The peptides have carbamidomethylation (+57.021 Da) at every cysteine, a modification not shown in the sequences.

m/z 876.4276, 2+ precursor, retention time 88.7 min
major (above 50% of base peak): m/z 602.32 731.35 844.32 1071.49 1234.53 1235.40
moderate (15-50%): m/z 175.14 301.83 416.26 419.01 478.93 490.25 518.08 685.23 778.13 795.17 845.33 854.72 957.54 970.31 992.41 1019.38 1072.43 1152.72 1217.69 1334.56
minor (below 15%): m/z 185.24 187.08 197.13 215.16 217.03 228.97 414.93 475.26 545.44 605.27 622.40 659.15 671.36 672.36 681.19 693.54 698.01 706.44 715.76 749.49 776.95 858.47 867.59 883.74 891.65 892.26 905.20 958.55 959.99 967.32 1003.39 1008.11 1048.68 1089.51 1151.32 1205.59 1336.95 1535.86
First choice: TDSDVYNILEGELQR 0.99
Elemental formula: C74H118N20O29 | Monoisotopic mass: 1750.8374 Da | Error: +1.9 ppm | Share of listed intensity explained: 58% | Bond coverage: 11 of 14 | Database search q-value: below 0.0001 | From protein: Serine hydroxymethyltransferase (glyA, D6GS73) | Protein positions: 3-17 | Precursor neutral mass: 1750.841 Da
Ions assigned: y1 175.14, b2 217.03, y3 416.26, b4 419.01, a5 490.25, b5 518.08, y4 545.44, y5 602.32, b6 681.19, y6 731.35, b7-NH3 778.13, b7 795.17, y7 844.32, y7 isotope 845.33, precursor-H2O++ 867.59, y8 957.54, y8 isotope 958.55, b9-H2O 1003.39, y9 1071.49, y9 isotope 1072.43, y10 1234.53, y10 isotope 1235.40, y13 1535.86

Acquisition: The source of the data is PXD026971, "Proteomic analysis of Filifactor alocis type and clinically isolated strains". The sample was obtained from Filifactor alocis. Experimental condition: material: cells; medium: fastidious anaerobe agar; time: 3 days; extract: tryptic digest (PreOmics iST). Proteins were digested with trypsin. Recorded with HCD fragmentation (instrument: Orbitrap Fusion). The fragment scans are low resolution (about ±0.5 m/z).